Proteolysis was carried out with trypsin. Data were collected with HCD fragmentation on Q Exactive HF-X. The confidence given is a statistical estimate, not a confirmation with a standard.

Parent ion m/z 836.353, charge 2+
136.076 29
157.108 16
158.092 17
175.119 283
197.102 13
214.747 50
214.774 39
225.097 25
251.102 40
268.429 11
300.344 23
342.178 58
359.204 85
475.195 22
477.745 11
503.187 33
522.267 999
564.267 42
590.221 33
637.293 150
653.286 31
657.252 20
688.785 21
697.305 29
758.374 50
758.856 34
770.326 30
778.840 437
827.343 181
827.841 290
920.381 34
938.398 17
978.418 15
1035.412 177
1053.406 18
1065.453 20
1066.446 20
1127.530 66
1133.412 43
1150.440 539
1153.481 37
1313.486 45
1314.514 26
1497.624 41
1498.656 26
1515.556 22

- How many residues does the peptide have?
  The peptide is 14 residues long.

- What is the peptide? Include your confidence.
  DYSHSSSRDDYPSR (firm, 99%)

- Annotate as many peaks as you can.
  imm(Y): 136.076
y1-H2O+: 157.108
y1-NH3+: 158.092
y1+: 175.119
int SH-CO: 197.102
int SH: 225.097
a2+: 251.102
y3-NH3+: 342.178
y3+: 359.204
a4+: 475.195
b4+: 503.187
y4+: 522.267
b5+: 590.221
y5+: 637.293
b11++: 657.252
y12++: 697.305
y13-NH3++: 770.326
y13++: 778.840
p-H2O++: 827.343
p-NH3++: 827.841
b8+: 920.381
y8-NH3+: 978.418
b9+: 1035.412
y9-NH3+: 1065.453
b10-NH3+: 1133.412
b10+: 1150.440

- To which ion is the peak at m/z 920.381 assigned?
  At m/z 920.381 the ion is b8+, which denotes the first 8 residues (DYSHSSSR), charge 1+.

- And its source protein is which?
  RNA binding motif protein, X-linked-like-1 (Rbmxl1, Q91VM5), residues 242 to 255 (not unique: other genes encoding it, 1).